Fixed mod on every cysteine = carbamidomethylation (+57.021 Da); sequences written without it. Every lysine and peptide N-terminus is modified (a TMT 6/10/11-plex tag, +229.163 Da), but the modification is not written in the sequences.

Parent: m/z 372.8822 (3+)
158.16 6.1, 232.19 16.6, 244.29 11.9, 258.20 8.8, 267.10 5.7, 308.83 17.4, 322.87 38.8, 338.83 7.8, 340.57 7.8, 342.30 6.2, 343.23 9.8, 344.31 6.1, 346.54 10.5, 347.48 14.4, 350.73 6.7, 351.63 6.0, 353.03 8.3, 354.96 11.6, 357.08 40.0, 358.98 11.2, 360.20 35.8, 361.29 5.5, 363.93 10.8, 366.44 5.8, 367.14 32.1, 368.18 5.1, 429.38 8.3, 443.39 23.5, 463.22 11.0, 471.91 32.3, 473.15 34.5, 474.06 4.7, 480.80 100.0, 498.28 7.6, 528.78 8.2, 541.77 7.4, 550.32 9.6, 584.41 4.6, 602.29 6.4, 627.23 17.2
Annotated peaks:
232.19: y2
360.20: y3
473.15: y4
602.29: y5
366.44: y6++
258.20: b2++
322.87: b3++
443.39: b5++
471.91: b6++
158.16: y1-NH3
343.23: y3-NH3
498.28: b2-NH3
627.23: b3-NH3
367.14: prec-H2O+++
361.29: y3 isotope
474.06: y4 isotope
Peptide candidates:
1. REELQGR - 99%
Chemical formula: C43[13C]4H82N15[15N]O15; Monoisotopic mass: 1115.6250 Da; Cleavages seen: 6 of 6; Taxon: Mus musculus; Precursor neutral mass: 1115.625 Da; Order not fixed by the main ion series: none

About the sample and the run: Organism: Mus musculus. Protein cleavage by trypsin. Peptides were fragmented with CID. MS2 resolution: low (0.5 m/z tolerance).